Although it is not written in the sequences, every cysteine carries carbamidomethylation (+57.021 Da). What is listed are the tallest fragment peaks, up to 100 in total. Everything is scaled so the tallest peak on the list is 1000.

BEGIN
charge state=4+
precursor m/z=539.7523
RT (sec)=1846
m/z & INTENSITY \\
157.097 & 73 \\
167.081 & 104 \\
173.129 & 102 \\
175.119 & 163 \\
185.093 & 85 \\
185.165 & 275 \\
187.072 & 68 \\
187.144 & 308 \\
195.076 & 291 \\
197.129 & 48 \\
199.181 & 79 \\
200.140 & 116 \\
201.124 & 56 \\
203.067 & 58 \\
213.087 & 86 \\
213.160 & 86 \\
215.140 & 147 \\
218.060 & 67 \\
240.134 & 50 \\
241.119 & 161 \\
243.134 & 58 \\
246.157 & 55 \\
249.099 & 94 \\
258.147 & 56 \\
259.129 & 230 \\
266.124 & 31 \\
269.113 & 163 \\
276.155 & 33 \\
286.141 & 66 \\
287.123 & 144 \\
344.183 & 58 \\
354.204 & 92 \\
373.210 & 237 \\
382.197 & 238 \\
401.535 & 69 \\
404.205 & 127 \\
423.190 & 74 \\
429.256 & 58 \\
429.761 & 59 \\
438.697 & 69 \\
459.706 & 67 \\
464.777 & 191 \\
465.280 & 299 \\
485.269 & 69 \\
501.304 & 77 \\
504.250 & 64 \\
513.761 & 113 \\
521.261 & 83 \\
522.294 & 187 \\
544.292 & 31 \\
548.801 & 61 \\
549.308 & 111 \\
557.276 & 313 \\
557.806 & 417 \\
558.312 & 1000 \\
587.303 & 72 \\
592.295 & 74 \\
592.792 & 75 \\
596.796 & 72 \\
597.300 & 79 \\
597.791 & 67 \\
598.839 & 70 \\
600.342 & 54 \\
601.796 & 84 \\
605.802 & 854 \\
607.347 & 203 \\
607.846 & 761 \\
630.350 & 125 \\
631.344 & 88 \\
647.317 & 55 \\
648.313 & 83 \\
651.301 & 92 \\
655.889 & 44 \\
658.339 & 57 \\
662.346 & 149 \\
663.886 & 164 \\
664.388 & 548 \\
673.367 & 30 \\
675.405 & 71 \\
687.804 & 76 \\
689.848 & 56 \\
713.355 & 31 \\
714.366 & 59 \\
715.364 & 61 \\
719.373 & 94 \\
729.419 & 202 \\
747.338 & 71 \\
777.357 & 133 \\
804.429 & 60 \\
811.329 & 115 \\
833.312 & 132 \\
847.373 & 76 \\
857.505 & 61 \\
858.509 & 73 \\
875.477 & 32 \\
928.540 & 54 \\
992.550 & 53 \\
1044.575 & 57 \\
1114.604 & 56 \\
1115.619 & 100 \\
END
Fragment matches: 175.12 is y1 +R, 513.76 is y9++, 557.28 is y10++ +S, 605.80 is y11++ +P, 404.21 is y11+++, 662.35 is y12++ +L, 719.37 is y13++ +N, 218.06 is b2 +GC, 833.31 is b7, 596.80 is y11-H2O++, 597.30 is y11-H2O++ isotope
Ranked matches:
1. GCEEDKNLPSGYGYRPASR: 90%
Formula: C90H138N28O32S
Monoisotopic mass: 2154.9753 Da
Intensity explained: 16%
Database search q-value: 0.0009
Precursor neutral mass: 2154.980 Da

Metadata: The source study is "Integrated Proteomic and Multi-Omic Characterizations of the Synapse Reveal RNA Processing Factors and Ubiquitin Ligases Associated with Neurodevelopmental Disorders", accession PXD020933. The study covers Homo sapiens and Mus musculus. Sample details: strain: hiPSC-derived induced neurons; material: induced neurons; time: 3 weeks; extract: postsynaptic density fraction. Protein digestion was performed with trypsin. Which instrument and fragmentation? Q Exactive and HCD.